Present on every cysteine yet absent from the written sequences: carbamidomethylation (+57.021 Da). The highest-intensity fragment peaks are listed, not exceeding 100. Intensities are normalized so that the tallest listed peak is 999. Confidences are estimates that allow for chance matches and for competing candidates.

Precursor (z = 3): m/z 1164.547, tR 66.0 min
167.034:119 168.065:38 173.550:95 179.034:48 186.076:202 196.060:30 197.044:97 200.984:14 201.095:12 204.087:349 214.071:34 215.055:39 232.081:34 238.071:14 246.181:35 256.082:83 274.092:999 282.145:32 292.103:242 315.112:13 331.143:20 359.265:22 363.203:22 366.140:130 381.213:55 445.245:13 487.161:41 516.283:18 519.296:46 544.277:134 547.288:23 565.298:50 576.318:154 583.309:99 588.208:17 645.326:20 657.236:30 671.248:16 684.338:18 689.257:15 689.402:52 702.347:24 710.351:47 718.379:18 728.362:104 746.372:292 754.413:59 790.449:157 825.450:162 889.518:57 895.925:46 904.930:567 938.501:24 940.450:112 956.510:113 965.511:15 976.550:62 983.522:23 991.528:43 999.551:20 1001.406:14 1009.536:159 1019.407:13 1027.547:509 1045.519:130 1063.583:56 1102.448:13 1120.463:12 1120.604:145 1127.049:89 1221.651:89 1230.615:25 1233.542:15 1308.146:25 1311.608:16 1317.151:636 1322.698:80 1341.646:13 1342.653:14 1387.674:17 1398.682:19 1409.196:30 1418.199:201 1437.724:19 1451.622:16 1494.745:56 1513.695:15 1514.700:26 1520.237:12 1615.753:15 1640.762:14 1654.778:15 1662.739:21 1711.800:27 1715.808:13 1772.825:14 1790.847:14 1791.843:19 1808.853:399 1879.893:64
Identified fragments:
246.181 → y2 +VK
359.265 → y3 +L
519.296 → y4 +C
576.318 → y5 +G
689.402 → y6 +L
790.449 → y7 +T
889.518 → y8 +V
976.550 → y9 +S
1063.583 → y10 +S
1120.604 → y11 +G
1221.651 → y12 +T
1322.698 → y13 +T
1437.724 → y14 +D
1494.745 → y15 +G
1654.778 → y16 +C
1711.800 → y17 +G
1808.853 → y18 +P
904.930 → y18^2+
1879.893 → y19 +A
940.450 → y19^2+
1045.519 → y21^2+ +PL
1127.049 → y22^2+ +Y
1317.151 → y26^2+
583.309 → b6
746.372 → b7 +Y
956.510 → b9 +PL
1027.547 → b10 +A
1341.646 → b13 +PGC
1398.682 → b14 +G
1513.695 → b15 +D
1715.808 → b17 +TT
1772.825 → b18 +G
1790.847 → y18-H2O
895.925 → y18-H2O^2+
1308.146 → y26-H2O^2+
282.145 → b3-H2O
565.298 → b6-H2O
728.362 → b7-H2O
938.501 → b9-H2O
1009.536 → b10-H2O
718.379 → a7
999.551 → a10
168.065 → HexNAc-2H2O oxonium
186.076 → HexNAc-H2O oxonium
204.087 → HexNAc oxonium
274.092 → NeuAc-H2O oxonium
292.103 → NeuAc oxonium
366.140 → HexHexNAc oxonium
657.236 → HexHexNAcNeuAc oxonium
1418.199 → Y0^2+
315.112 → internal-PGC
331.143 → internal-LGC
381.213 → internal-PPSV
445.245 → internal-YPLA
487.161 → internal-PGCGD
544.277 → internal-PPSVY
588.208 → internal-PGCGDT
1342.653 → b13 13C
1514.700 → b15 13C
1791.843 → y18-H2O 13C
Call: TTPPSVYPLAPGCGDTTGSSVTLGCLVK with O-linked sugar of composition HexNAc1Hex1NeuAc1 (+656.228 Da) (unlocalised) - 90%

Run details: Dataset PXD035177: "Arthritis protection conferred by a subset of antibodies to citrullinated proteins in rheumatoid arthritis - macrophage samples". Sample species: Mus musculus. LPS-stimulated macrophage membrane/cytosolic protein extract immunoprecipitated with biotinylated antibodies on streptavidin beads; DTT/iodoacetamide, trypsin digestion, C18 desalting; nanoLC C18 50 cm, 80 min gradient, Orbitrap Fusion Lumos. Conditions of this sample: material: macrophage protein extract; treatment: LPS stimulation overnight; dose: 500 ng/ml LPS; extract: immunoprecipitation with biotinylated monoclonal antibody. The digesting enzyme was trypsin. Fragmentation by HCD; spectra measured on Orbitrap Fusion Lumos.